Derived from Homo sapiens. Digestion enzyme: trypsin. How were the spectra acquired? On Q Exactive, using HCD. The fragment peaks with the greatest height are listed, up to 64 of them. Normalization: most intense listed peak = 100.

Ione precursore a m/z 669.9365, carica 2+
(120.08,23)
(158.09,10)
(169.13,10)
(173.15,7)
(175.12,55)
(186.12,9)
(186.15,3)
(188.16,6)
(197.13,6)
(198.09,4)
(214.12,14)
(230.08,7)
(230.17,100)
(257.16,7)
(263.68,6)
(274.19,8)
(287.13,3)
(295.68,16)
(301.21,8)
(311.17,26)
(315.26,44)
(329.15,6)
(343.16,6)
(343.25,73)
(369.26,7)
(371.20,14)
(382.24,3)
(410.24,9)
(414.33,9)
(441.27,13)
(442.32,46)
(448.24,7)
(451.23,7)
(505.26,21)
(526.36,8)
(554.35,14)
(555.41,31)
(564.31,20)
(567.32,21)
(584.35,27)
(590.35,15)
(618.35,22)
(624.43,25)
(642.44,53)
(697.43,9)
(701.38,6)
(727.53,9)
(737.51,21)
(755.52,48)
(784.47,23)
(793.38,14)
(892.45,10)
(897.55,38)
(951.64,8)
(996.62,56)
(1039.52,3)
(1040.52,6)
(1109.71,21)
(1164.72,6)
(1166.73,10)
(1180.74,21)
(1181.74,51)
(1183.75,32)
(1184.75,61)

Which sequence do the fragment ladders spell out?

The neutral mass calculated from the precursor m/z 669.9365 and charge 2+ is 1337.858 Da.

The y ions, taken from the C-terminus, build up from water plus a proton (19.018):
y1 175.12: +156.10 = R
y2 274.19: +99.07 = V
y? 584.35: +310.16 = an unresolved gap
y? 697.43: +113.08 = L/I
y? 784.47: +87.04 = S
y? 897.55: +113.08 = L/I
y? 996.62: +99.07 = V
Spacing between the final y ion and MH+: 342.25 = L/I with the terminal +229.16

Series: b; read from: N-terminus; start: a proton (1.007):
b1 343.25: +342.24 = L/I with the terminal +229.16
b2 442.32: +99.07 = V
b3 555.41: +113.09 = L/I
b4 642.44: +87.03 = S
b5 755.52: +113.08 = L/I
b7 951.64: +196.12 = a gap (could be P + V, in either order)
Interval from the last b ion to the full peptide (MH+ less H2O): 369.22 = an unresolved gap

Between the cleavages of b 951.64 and y 274.19, by the precursor mass: 114.04 = N

Combined: (+229.16)-LVLSL[196.12 Da]NVR. These steps give only the mass of each gap. L stands for leucine or isoleucine, which have the same mass.

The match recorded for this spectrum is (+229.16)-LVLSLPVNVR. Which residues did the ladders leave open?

196.12 Da is PV, whose residues add up to 196.121.
Its calculated mass is 1337.860 Da, and the precursor gives 1337.858.

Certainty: high
Labelled peaks: y1-NH3 (158.09), int. PV-CO (169.13), y1 (175.12), int. VN-CO (186.12), int. PV (197.13), int. VN (214.12), cleaved tag (230.17), y2-NH3 (257.16), y2 (274.19), int. PVN (311.17), a1 (315.26), b1 (343.25), y3-NH3 (371.20), int. PVNV (410.24), a2 (414.33), b2 (442.32), b3 (555.41), y5-NH3 (567.32), y5 (584.35), b4-H2O (624.43), b4 (642.44), y6 (697.43), a5 (727.53), b5-H2O (737.51), b5 (755.52), y7 (784.47), y8 (897.55), b7 (951.64), y9 (996.62)